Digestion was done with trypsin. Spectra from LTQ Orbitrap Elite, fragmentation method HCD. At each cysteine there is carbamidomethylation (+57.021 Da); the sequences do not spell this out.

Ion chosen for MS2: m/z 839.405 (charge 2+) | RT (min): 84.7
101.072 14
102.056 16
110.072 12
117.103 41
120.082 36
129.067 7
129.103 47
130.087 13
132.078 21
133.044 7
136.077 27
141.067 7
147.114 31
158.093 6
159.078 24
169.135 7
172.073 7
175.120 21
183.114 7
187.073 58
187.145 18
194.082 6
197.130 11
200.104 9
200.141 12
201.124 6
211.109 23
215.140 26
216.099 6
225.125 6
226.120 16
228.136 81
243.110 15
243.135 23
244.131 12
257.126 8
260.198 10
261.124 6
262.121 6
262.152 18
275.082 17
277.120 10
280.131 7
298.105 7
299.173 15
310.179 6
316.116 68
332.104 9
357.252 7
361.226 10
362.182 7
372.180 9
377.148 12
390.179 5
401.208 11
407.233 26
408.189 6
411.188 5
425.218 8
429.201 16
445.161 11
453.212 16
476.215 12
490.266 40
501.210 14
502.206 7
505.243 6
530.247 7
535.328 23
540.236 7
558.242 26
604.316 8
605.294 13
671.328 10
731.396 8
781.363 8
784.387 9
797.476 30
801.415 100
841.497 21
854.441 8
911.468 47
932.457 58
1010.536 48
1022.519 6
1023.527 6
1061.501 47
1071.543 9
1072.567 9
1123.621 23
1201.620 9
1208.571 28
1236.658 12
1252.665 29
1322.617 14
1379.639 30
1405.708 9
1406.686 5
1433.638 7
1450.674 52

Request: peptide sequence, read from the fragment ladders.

Taking the precursor at m/z 839.405 with its charge of 2+, we get a neutral mass of 1676.795 Da.

y ions, from the C-terminus, starting at water plus a proton (19.018):
y1 175.120: +156.102 = R
y2 262.152: +87.032 = S
y3 361.226: +99.074 = V
y4 490.266: +129.040 = E
y5 605.294: +115.028 = D
y7 801.415: +196.121 = a gap (could be P + V, in either order)
y8 932.457: +131.042 = M
y9 1061.501: +129.044 = E
y10 1208.571: +147.070 = F
y11 1322.617: +114.046 = N
y12 1379.639: +57.022 = G
y13 1450.674: +71.035 = A
From: last y ion; to: whole peptide (MH+); difference: 227.13 = a gap (could be A + R, or L/I + N, or Q + V, in either order)

Take a proton (1.007) as the start and read the b series from the N-terminus:
b2 228.136: +227.129 = a gap (could be A + R, or L/I + N, or Q + V, in either order)
b3 299.173: +71.037 = A

Partial sequence: [227.129 Da]AGNFEM[196.121 Da]DEVSR.

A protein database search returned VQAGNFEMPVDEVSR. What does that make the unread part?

Gap 227.129 -> VQ (227.127)
Gap 196.121 -> PV (196.121)
Calculated mass 1676.783 Da; observed 1676.795 Da.

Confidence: 0.99
Interpreted peaks:
ion	m/z
y1+	175.120
y2+	262.152
y3+	361.226
y4+	490.266
y5+	605.294
y7+	801.415
y7++	401.208
y8+	932.457
y9+	1061.501
y10+	1208.571
y11+	1322.617
y12+	1379.639
y13+	1450.674
b2+	228.136
b3+	299.173
y1-NH3+	158.093
y7-NH3+	784.387
y13-NH3+	1433.638
y14-NH3++	781.363
b2-NH3+	211.109
b5-NH3+	453.212
a2+	200.141
AGN internal	243.110
QAG internal	257.126
AGNF internal	390.179
imm(Q)	101.072
imm(E)	102.056
imm(F)	120.082